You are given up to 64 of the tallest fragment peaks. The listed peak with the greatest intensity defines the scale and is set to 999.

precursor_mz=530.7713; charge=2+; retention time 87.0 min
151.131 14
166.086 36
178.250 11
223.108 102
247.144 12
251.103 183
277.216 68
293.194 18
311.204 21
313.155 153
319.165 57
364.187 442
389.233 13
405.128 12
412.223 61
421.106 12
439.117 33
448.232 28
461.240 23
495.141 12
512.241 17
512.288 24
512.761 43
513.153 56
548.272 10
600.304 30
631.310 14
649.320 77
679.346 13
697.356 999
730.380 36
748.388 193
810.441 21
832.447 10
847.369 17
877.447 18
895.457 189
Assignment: SYIPSTVFF
Estimated confidence: high, 99%
Competing matches: -
PTMs: none
Elemental formula: C53H73N9O14
Monoisotopic mass: 1059.5277 Da
Explained intensity: 85%
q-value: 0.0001
Protein: Thioredoxin-like protein 4B (TXNL4B, Q9NX01)
Taxon: Homo sapiens
Observed mass: 1059.528 Da
Annotation:
| m/z | ion |
|---|---|
| 697.36 | y6 |
| 364.19 | b3 |
| 748.39 | b7 |
| 895.46 | b8 |
| 251.10 | b2 |
| 313.16 | y2 |
| 223.11 | a2 |
| 649.32 | b6 |
| 412.22 | y3 |
| 166.09 | y1 |
| 730.38 | b7-H2O |
| 600.30 | y5 |
| 461.24 | b4 |
| 810.44 | y7 |
| 877.45 | b8-H2O |
| 631.31 | b6-H2O |
| 679.35 | y6-H2O |
| 247.14 | VF internal |
| 548.27 | b5 |

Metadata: The sample was obtained from Homo sapiens. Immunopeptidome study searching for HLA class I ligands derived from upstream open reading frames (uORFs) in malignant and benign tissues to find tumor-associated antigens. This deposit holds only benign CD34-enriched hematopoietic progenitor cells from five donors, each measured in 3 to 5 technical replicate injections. Keep in mind that nobody digested this sample with a protease before measuring it. Precursors were fragmented using CID.